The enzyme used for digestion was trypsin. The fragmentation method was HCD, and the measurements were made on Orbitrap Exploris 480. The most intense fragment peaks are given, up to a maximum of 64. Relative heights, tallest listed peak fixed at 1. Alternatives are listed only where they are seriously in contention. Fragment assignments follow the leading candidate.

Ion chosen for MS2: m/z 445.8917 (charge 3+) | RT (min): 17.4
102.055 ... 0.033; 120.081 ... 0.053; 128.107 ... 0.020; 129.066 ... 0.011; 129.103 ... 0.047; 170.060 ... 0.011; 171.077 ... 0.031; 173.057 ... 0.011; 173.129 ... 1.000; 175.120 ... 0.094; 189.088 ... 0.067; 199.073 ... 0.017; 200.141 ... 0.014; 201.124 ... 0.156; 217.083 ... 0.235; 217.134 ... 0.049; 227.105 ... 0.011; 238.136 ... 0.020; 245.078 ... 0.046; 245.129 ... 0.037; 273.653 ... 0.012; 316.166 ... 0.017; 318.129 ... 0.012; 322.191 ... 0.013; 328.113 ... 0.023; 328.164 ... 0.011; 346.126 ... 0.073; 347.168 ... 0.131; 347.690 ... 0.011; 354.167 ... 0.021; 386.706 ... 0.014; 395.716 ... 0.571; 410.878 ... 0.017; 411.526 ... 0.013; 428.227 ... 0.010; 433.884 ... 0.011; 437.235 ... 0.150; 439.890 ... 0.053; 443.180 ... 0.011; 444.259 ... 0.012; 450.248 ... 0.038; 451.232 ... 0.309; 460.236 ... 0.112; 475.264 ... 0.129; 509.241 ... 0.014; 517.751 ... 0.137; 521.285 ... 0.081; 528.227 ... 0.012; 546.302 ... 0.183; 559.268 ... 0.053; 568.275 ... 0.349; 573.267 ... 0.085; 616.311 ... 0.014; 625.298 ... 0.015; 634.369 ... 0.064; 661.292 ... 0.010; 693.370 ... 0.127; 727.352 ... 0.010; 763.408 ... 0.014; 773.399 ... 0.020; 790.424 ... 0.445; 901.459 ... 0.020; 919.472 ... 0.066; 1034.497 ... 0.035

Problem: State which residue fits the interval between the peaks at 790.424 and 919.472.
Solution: The difference is 129.048, which corresponds to glutamate (E), residue mass 129.043.

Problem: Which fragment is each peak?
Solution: 102.055 is imm(E) | 120.081 is imm(F) | 173.057 is internal GD | 173.129 is a2 | 175.120 is y1 | 189.088 is internal TD-CO | 199.073 is internal TD-H2O | 200.141 is internal AK | 201.124 is b2 | 217.083 is internal TD | 217.134 is internal PF-CO | 227.105 is internal EP | 238.136 is y4++ | 245.078 is internal DE | 245.129 is internal PF | 273.653 is y5++ | 316.166 is internal PFA | 328.113 is internal TDE-H2O | 346.126 is internal TDE | 347.168 is y3 | 386.706 is y7-H2O++ | 395.716 is y7++ | 439.890 is p-H2O+++ | 443.180 is internal TDEP | 444.259 is internal PFAK | 451.232 is y8-H2O++ | 460.236 is y8++ | 475.264 is y4 | 509.241 is y9-NH3++ | 517.751 is y9++ | 528.227 is b5-H2O | 546.302 is y5 | 559.268 is y10-H2O++ | 568.275 is y10++ | 616.311 is internal PFAKGD | 693.370 is y6 | 773.399 is y7-NH3 | 790.424 is y7 | 901.459 is y8-H2O | 919.472 is y8 | 1034.497 is y9

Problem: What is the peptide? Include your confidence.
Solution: SLTDEPFAKGDR (near certain)

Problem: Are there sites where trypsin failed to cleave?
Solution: Missed sites: 1, after K9.

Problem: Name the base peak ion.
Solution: The ion at m/z 173.129 is a2, corresponding to the first 2 residues (SL), charge 1+, minus CO.

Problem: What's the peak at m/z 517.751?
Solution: The peak at m/z 517.751 belongs to y9++, i.e. the last 9 residues (DEPFAKGDR), charge 2+.